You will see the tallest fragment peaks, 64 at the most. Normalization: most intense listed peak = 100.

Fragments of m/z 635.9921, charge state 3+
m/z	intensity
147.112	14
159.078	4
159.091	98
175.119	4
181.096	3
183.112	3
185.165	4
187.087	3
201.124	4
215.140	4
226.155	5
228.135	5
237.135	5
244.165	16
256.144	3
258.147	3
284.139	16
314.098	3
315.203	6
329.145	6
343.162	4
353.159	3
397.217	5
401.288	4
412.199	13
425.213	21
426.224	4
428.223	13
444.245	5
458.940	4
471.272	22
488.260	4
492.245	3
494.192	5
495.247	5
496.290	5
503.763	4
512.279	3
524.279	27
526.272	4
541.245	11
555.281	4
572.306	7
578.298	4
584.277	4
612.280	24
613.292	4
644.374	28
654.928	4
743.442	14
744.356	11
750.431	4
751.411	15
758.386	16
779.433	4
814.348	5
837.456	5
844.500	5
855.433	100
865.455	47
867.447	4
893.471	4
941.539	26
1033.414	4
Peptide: STVHVLNNWPWQEAPK
Posterior probability: 99%
Could also be: nothing close
Calculated monoisotopic mass: 1904.9533 Da
Error: +0.6 ppm
Share of listed intensity explained: 68%
Bond coverage: 11 of 15
Source protein: Peptidase M10 metallopeptidase domain-containing protein (Bd0277, Q6MR24)
Order not fixed by the main ion series: S1-H4, L6-N7
Ions assigned: y7 855.433, imm(W) 159.091, b8 865.455, b5 524.279, int. PWQEA 612.280, b4 425.213, y2 244.165, y6 758.386, int. WP 284.139, b7 751.411, y1 147.112, y7^2 428.223, int. PWQ 412.199, y5 572.306, int. QEA 329.145, y3 315.203, int. VH 237.135, a8 837.456, a5 496.290, int. LN 228.135, y4 444.245, a4 397.217, y2-H2O 226.155, y5-NH3 555.281, int. TV 201.124, b9^2 526.272, int. WP-CO 256.144, int. TV-H2O 183.112

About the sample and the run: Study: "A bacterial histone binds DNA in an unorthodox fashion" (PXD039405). The sample was digested using trypsin. Fragmented using HCD.